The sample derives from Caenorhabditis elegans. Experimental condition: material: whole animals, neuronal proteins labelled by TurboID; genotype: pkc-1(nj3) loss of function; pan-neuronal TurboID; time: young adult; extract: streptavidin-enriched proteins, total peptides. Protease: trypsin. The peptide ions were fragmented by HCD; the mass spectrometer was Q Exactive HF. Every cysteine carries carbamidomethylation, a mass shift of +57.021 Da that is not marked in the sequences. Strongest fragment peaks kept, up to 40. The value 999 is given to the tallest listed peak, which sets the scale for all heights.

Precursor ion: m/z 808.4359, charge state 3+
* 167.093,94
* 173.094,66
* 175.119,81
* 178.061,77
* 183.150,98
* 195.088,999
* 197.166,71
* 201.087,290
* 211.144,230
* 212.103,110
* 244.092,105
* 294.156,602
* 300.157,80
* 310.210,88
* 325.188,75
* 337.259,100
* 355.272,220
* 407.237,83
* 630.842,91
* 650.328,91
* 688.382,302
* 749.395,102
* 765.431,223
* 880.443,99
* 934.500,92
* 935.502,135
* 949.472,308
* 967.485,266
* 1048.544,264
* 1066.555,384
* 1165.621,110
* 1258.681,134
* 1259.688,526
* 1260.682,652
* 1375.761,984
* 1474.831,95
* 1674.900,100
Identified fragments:
a2	167.093
internal AE-CO	173.094
y1	175.119
internal PL-CO	183.150
b2	195.088
internal AE	201.087
internal PL	211.144
internal DQ	244.092
b3	294.156
internal VAE	300.157
b4	407.237
b6	650.328
y12^2+	688.382
b7	749.395
y6	765.431
b9	949.472
y8	967.485
b10	1048.544
y9	1066.555
y10	1165.621
b12	1258.681
y12	1375.761
y13	1474.831
y15	1674.900
Peptide candidates:
1. GHVIDQVAEVPLVVSDKVESFR (0.99)
Mods: none | Calculated monoisotopic mass: 2422.2856 Da | Error: +0.1 ppm | Matched intensity: 72% | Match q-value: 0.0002 | Species: Caenorhabditis elegans | Stretches of unproven order: G1-H2, D5-Q6, A8-E9, P11-L12, S15-D16, K17-F21